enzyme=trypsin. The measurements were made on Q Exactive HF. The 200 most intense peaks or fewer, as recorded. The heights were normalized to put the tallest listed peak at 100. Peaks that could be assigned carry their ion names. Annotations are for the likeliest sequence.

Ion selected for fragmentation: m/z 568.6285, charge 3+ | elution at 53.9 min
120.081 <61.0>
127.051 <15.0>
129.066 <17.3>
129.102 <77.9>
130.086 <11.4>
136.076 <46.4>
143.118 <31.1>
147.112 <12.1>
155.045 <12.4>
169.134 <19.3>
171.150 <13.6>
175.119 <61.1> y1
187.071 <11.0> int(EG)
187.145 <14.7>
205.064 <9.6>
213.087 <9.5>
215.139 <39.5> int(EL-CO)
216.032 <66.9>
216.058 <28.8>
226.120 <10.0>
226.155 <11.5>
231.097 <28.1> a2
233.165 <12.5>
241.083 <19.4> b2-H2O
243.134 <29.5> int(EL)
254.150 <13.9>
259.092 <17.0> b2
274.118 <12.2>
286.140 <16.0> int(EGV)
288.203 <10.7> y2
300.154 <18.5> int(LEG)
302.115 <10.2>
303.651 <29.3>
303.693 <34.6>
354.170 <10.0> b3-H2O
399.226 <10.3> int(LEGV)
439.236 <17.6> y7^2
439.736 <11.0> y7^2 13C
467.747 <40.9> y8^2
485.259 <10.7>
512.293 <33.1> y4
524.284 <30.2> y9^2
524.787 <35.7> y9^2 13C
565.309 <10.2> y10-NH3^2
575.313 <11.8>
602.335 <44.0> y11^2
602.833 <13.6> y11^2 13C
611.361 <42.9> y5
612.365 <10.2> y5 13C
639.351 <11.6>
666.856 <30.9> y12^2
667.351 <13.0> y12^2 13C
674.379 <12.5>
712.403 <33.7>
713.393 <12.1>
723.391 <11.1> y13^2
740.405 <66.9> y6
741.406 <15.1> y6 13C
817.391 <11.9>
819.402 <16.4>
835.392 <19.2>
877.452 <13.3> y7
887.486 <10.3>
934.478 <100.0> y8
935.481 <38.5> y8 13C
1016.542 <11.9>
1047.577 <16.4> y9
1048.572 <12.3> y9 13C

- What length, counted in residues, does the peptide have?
  15 residues long.

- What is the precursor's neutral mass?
  (m/z − 1.00728) × 3 = 1702.864 Da.

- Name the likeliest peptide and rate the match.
  1. EELEGVIGHEVSHIR [very high]

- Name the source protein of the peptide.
  Protease HtpX homolog (htpX, Q93D93), residues 135 to 149.